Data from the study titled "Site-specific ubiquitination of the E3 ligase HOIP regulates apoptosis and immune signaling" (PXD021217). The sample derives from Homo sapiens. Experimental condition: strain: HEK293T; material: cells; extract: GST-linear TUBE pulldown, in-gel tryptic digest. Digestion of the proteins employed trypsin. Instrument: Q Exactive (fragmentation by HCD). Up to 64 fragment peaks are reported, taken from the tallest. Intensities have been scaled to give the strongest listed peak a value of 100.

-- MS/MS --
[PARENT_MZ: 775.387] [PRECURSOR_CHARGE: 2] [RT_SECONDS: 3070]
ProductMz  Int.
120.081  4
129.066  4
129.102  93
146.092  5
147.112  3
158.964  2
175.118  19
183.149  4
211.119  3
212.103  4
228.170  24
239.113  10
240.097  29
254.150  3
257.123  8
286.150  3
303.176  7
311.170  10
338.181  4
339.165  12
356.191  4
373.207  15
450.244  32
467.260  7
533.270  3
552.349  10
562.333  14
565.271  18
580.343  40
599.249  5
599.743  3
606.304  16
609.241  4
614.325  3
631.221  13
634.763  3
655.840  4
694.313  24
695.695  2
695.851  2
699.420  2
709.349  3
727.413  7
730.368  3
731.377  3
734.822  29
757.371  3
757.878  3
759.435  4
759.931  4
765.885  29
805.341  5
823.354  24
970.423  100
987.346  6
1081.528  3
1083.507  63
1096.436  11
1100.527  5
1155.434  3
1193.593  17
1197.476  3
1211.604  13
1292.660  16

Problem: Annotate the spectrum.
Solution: {"120.08": "imm. F", "175.12": "y1", "212.10": "a2", "228.17": "internal VK", "240.10": "b2", "286.15": "y2-17", "303.18": "y2", "311.17": "a3", "339.17": "b3", "450.24": "y3", "467.26": "b4", "552.35": "a5", "562.33": "b5-18", "565.27": "y4", "580.34": "b5", "606.30": "y9^2+", "655.84": "y10^2+", "694.31": "y5", "699.42": "a6", "727.41": "b6", "805.34": "y6-18", "823.35": "y6", "970.42": "y7", "1083.51": "y8", "1100.53": "b9", "1193.59": "y9-18", "1211.60": "y9", "1292.66": "y10-18"}

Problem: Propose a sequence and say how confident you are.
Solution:
1. [-17.0265]-QQVKIFEEDFQR (0.99)